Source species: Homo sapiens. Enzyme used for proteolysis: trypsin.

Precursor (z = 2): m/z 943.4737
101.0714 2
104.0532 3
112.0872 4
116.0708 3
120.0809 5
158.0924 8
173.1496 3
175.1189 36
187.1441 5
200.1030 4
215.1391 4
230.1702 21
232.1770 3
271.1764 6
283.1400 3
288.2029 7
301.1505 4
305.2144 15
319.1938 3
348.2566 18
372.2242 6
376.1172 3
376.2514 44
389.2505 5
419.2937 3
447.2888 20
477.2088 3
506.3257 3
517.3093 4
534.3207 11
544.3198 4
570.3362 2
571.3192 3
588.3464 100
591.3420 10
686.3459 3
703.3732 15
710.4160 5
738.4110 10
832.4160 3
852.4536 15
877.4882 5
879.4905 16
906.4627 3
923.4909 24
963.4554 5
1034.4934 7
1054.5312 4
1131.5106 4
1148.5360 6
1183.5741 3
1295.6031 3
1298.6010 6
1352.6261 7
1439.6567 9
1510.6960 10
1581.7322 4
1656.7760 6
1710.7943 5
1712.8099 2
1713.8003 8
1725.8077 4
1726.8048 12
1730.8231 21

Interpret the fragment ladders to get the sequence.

Precursor m/z 943.4737 at 2+ works out to 1884.933 Da neutral mass.

y series read C-terminus first; origin at water plus a proton (19.018):
y1 175.1189: +156.1011 = R
y2 288.2029: +113.0840 = L/I
y3 389.2505: +101.0476 = T
y4 517.3093: +128.0588 = Q
y5 588.3464: +71.0371 = A
y6 703.3732: +115.0268 = D
y7 832.4160: +129.0428 = E
y8 963.4554: +131.0394 = M
y9 1034.4934: +71.0380 = A
y10 1148.5360: +114.0426 = N
y11 1295.6031: +147.0671 = F
y12 1352.6261: +57.0230 = G
y13 1439.6567: +87.0306 = S
y14 1510.6960: +71.0393 = A
Going from the last y ion to the whole peptide (MH+): 375.24 = A with the terminal +304.21

b series, read from the N-terminus, beginning at a proton (1.007):
b1 376.2514: +375.2441 = A with the terminal +304.21
b2 447.2888: +71.0374 = A
b3 534.3207: +87.0319 = S
b4 591.3420: +57.0213 = G
b5 738.4110: +147.0690 = F
b6 852.4536: +114.0426 = N
b7 923.4909: +71.0373 = A
b8 1054.5312: +131.0403 = M
b9 1183.5741: +129.0429 = E
b10 1298.6010: +115.0269 = D

The match is the peptide [TMTpro]-AASGFNAMEDAQTLR. Its calculated mass is 1884.932 Da. Note that the steps do not separate L from I.

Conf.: 0.99
Peak annotations: 175.1189 -> y1 | 288.2029 -> y2 | 389.2505 -> y3 | 517.3093 -> y4 | 588.3464 -> y5 | 703.3732 -> y6 | 832.4160 -> y7 | 963.4554 -> y8 | 1034.4934 -> y9 | 1148.5360 -> y10 | 1295.6031 -> y11 | 1352.6261 -> y12 | 1439.6567 -> y13 | 1510.6960 -> y14 | 376.2514 -> b1 | 447.2888 -> b2 | 534.3207 -> b3 | 591.3420 -> b4 | 738.4110 -> b5 | 852.4536 -> b6 | 923.4909 -> b7 | 1054.5312 -> b8 | 1183.5741 -> b9 | 1298.6010 -> b10 | 158.0924 -> y1-NH3 | 271.1764 -> y2-NH3 | 372.2242 -> y3-NH3 | 570.3362 -> y5-H2O | 571.3192 -> y5-NH3 | 686.3459 -> y6-NH3 | 1131.5106 -> y10-NH3 | 906.4627 -> b7-NH3 | 348.2566 -> a1 | 419.2937 -> a2 | 506.3257 -> a3 | 710.4160 -> a5 | 187.1441 -> internal TL-CO | 200.1030 -> internal AQ | 215.1391 -> internal TL | 283.1400 -> internal AQT-H2O | 301.1505 -> internal AQT | 376.1172 -> internal MED | 101.0714 -> imm(Q) | 104.0532 -> imm(M) | 112.0872 -> imm(R-NH3) | 120.0809 -> imm(F) | 305.2144 -> intact tag